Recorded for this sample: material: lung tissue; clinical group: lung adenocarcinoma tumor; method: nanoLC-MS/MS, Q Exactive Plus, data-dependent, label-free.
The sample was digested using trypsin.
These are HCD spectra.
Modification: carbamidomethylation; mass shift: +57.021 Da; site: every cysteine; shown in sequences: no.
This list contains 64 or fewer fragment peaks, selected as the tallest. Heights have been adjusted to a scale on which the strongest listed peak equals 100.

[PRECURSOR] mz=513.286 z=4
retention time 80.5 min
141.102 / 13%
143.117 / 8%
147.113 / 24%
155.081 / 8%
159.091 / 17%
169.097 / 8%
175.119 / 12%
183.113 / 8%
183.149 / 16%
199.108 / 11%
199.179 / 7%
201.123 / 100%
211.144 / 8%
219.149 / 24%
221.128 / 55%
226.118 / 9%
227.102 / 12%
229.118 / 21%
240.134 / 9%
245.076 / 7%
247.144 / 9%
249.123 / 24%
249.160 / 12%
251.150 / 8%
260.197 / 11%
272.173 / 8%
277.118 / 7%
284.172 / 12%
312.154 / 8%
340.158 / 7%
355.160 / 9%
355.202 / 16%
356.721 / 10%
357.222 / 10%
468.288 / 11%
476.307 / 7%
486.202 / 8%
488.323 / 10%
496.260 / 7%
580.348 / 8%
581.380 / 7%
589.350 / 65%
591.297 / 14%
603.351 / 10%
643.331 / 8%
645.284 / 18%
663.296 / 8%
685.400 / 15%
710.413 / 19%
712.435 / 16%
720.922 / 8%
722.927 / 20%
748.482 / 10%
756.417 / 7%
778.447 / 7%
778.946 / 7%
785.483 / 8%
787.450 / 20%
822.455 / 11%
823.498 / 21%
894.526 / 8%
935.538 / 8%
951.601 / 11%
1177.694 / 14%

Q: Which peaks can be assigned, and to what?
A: y1 (147.113) | y2 (284.172) | y3 (355.202) | y4 (468.288) | y5 (581.380) | y6 (710.413) | y7 (823.498) | y8 (951.601) | y8 2+ (476.307) | y10 (1177.694) | y10 2+ (589.350) | y13 2+ (722.927) | y14 2+ (787.450) | b2 (229.118) | b6 (663.296) | y10-H2O 2+ (580.348) | y12-H2O 2+ (685.400) | y14-H2O 2+ (778.447) | y14-NH3 2+ (778.946) | b3-H2O (312.154) | b6-H2O (645.284) | a2 (201.123) | int. GP (155.081) | int. PL-CO (183.149) | int. PE-CO (199.108) | int. PL (211.144) | int. TF-CO (221.128) | int. PE (227.102) | int. TF (249.123) | int. FE (277.118)

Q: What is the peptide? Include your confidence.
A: N(deam)LTFEGPLPEKIELLAHK, probability 99%